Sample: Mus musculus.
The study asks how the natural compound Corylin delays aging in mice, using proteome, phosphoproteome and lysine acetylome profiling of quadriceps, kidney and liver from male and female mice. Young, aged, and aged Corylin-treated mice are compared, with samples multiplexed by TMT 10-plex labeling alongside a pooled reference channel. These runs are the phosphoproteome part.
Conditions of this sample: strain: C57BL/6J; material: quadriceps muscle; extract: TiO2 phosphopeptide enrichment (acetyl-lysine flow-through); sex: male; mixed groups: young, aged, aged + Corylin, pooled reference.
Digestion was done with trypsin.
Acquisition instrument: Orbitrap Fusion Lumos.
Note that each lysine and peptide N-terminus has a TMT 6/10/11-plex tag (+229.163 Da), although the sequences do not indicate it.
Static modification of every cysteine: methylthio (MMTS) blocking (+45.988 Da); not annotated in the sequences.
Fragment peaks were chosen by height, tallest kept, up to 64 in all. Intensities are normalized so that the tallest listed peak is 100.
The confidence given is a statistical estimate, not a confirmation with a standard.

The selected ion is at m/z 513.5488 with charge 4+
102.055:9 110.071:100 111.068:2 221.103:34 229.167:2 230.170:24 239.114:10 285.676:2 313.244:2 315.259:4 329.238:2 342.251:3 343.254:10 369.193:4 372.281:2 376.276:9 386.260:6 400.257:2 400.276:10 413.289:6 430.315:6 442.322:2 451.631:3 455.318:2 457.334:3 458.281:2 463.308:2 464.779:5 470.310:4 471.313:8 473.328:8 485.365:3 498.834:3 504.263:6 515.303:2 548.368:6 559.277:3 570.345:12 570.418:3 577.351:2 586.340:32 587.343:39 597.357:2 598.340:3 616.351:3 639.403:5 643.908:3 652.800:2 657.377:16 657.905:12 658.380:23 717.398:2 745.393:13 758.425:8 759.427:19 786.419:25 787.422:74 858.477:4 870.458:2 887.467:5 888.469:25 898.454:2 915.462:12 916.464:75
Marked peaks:
102.055 immonium E
230.170 whole tag
329.238 b1
369.193 y4 2+
376.276 y1
455.318 y2-H2O
458.281 b2
473.328 y2
498.834 y5-H3PO4 2+
515.303 b3
548.368 y6-H3PO4 2+
597.357 y6 2+
598.340 b4-H2O
616.351 b4
639.403 y4-H3PO4
657.905 b8 2+
717.398 a5
745.393 b5
858.477 b6
Shortlist:
* VEGTEIVKPS[Phospho]PK (prob. 90%)
Precursor mass error: -1.1 ppm | Intensity explained: 16% | Cleavages seen: 9 of 11 | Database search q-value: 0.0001 | Source protein: E3 ubiquitin-protein ligase RBBP6 (Rbbp6, P97868) | Location: 1170-1181 | Organism: Mus musculus | Observed mass: 2050.166 Da